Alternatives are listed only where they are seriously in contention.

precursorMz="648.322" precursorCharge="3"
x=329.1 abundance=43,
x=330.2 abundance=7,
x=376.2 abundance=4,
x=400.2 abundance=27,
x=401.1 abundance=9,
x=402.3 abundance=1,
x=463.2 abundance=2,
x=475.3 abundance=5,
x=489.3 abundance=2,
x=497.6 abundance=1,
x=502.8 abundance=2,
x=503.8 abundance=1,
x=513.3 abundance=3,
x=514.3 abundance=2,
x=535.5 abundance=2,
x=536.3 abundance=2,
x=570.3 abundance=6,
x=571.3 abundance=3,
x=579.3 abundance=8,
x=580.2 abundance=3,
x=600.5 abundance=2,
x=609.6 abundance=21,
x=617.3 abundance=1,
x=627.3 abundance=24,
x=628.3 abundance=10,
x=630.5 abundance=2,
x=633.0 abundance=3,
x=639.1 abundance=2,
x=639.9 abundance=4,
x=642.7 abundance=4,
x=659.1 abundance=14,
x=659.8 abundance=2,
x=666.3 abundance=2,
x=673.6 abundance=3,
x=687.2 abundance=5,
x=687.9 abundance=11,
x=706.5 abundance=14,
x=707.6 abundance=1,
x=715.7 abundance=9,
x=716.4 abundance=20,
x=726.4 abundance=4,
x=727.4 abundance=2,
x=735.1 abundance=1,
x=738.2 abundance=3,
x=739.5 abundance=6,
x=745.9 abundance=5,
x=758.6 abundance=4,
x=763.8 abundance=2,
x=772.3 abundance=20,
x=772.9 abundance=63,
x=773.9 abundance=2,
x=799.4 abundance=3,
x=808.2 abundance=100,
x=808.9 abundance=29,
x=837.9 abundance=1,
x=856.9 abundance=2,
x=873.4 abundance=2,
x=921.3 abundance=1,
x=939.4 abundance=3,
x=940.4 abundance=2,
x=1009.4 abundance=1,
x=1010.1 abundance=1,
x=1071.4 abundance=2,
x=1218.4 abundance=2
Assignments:
329.1: y3 +PGR
400.2: y4 +A
513.3: y5 +L
570.3: y6 +G
627.3: y7 +G
726.4: y8 +V
873.4: y9 +M[+15.9949]
502.8: y10^2 +M
579.3: b3 +[+229.1629]-SYV
666.3: b4 +S
939.4: b7 +SGE
609.6: b9^2 +MM[+15.9949]
659.1: b10^2 +V
687.2: b11^2 +G
715.7: b12^2 +G
772.3: b13^2 +L
808.2: b14^2 +A
401.1: y4 M+1
580.2: b3 M+1
628.3: y7 M+1
727.4: y8 M+1
940.4: b7 M+1
Leading candidate: [+229.1629]-SYVSSGEMM[+15.9949]VGGLAPGR
Probability: 0.95
Modified residues: a TMT 6/10/11-plex tag on the N-terminus and oxidation on M9 | Calculated monoisotopic mass: 1941.9491 Da | Share of listed intensity explained: 58% | Bond coverage: 10 of 16 | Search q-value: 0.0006 | From protein: Glial fibrillary acidic protein (GFAP, P14136) | Species: Homo sapiens | Order taken from the database: S1-V3, S5-E7, P15-R17

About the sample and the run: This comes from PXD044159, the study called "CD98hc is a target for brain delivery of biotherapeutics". The biological source of the sample is Homo sapiens. Cleavage enzyme: trypsin. Which instrument and fragmentation? Orbitrap Fusion and CID. Fragment masses are of low resolution, good to about 0.5 m/z.